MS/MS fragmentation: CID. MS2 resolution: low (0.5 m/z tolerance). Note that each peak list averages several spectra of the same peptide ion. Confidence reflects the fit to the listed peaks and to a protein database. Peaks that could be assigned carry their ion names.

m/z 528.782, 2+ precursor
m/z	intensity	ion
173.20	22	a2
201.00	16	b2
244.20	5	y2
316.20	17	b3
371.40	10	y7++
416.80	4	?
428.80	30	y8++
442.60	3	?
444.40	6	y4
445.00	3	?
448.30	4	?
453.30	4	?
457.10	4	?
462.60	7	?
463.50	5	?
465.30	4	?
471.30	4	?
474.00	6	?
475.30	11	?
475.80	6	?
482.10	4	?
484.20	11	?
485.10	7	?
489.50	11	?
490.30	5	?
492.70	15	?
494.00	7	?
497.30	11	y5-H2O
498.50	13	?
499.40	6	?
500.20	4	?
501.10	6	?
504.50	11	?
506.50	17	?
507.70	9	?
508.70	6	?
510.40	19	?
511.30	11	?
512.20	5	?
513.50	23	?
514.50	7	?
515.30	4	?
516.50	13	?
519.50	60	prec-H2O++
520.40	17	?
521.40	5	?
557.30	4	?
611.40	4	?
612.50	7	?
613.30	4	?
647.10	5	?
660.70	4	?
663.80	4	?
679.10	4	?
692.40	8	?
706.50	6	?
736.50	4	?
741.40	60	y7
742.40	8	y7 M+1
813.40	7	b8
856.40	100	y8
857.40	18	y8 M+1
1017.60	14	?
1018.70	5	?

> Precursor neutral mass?
Computed: 1055.549 Da. Method: (m/z − 1.00728) × 2.

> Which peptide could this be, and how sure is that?
SIDPEASLPK
Match probability: 99%

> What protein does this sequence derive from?
Ribosome biogenesis protein tsr1 (tsr1, O13956), residues 105 to 114.

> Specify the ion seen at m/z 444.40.
For m/z 444.40, the assignment is y4: the last 4 residues (SLPK), charge 1+.

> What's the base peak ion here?
m/z 856.40 is y8: the last 8 residues (DPEASLPK), charge 1+.

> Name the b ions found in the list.
b2, b3 and b8.